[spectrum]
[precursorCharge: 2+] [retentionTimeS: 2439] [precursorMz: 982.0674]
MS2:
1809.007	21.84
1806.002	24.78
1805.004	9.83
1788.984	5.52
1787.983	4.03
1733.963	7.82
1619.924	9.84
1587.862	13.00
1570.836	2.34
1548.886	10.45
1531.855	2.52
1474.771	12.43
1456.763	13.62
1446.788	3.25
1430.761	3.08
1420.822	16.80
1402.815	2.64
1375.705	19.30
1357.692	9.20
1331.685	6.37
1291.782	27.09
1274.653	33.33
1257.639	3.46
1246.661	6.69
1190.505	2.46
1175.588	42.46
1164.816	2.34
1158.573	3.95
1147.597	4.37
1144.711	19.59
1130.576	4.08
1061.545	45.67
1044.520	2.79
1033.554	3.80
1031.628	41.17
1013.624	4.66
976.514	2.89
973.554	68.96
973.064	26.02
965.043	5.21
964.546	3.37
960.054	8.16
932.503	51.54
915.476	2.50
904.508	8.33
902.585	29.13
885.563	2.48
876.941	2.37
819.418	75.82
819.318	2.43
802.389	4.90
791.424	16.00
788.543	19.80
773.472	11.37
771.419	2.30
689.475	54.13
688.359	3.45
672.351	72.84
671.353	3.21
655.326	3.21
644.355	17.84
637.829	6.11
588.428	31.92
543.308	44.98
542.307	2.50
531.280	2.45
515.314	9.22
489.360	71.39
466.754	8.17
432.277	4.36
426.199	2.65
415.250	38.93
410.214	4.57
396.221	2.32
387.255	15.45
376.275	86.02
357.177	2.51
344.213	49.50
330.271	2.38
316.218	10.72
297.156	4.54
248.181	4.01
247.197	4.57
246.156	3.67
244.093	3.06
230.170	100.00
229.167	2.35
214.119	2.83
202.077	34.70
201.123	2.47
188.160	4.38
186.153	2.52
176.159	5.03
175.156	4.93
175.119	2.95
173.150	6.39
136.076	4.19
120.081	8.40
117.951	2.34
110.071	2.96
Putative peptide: [+229.1629]-NAQEFIENVTVLK[+229.1629]
Confidence: very high, 99%
Modified residues: a TMT 6/10/11-plex tag on the N-terminus and a TMT 6/10/11-plex tag on K13 | Share of listed intensity explained: 83% | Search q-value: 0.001 | From protein: Cytosol non-specific dipeptidase (EU348_15410, A0A411DQ37) | Protein positions: 267-279 | Residues the ladder does not order: none
Peak assignments:
230.170	intact tag
376.275	y1
819.418	b5
672.351	b4
489.360	y2
973.554	parent-NH3++
689.475	y4
932.503	b6
344.213	b1
1061.545	b7
543.308	b3
1175.588	b8
1031.628	y7
415.250	b2
1274.653	b9
588.428	y3
902.585	y6
1291.782	y9
973.064	parent-H2O++
788.543	y5
1144.711	y8
1375.705	b10
644.355	a4
1420.822	y10
791.424	a5
387.255	a2
1456.763	b11-H2O
1587.862	b12
1474.771	b11
316.218	a1
1548.886	y11
1619.924	y12
515.314	a3
1357.692	b10-H2O
120.081	F immonium
904.508	a6
1246.661	a9
802.389	b5-NH3
1013.624	y7-H2O
1147.597	a8
1033.554	a7
1257.639	b9-NH3
655.326	b4-NH3
244.093	int EN
214.119	int NV
1044.520	b7-NH3
1402.815	y10-H2O
1531.855	y11-NH3
357.177	int IEN
915.476	b6-NH3
885.563	y6-NH3
201.123	int VT
1570.836	b12-NH3

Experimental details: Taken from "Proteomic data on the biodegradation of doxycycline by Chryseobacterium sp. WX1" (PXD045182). Sample source (organism): Chryseobacterium sp. P567. Conditions of this sample: strain: WX1; material: cells; time: 24 h; medium: doxycycline degradation medium. The protein sample was treated with trypsin for digestion. Instrument: Orbitrap Exploris 480, HCD.